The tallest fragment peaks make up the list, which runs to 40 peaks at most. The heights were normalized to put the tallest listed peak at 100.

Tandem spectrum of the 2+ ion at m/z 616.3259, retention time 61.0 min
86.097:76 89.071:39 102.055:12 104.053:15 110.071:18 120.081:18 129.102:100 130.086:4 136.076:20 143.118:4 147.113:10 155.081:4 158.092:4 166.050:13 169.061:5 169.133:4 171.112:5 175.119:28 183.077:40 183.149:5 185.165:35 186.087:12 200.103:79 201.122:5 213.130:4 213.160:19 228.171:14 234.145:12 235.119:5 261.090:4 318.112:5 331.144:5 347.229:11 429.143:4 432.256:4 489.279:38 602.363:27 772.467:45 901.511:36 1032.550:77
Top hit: AQMEGLLGSGLR
Confidence: confident, 99%
Calculated mass: 1230.6391 Da | Precursor error: -1.5 ppm | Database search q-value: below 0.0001 | Observed mass: 1230.637 Da
Fragment ions:
200.103	b(2)
1032.550	y(10)
86.097	immonium L/I
772.467	y(8)
183.077	b(2)-NH3
489.279	y(5)
901.511	y(9)
175.119	y(1)
602.363	y(6)
104.053	immonium M
102.055	immonium E
331.144	b(3)
318.112	int. MEG
171.112	int. GL
261.090	int. ME
158.092	y(1)-NH3
143.118	int. GL-CO
432.256	y(4)

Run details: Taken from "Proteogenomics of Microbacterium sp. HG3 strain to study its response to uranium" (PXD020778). Sample source (organism): Microbacterium sp. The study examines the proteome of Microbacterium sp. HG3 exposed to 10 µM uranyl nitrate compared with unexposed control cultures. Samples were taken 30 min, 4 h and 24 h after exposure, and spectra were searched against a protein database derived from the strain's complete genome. Sample conditions: strain: HG3. Digestion: trypsin. These spectra were measured on Q Exactive HF.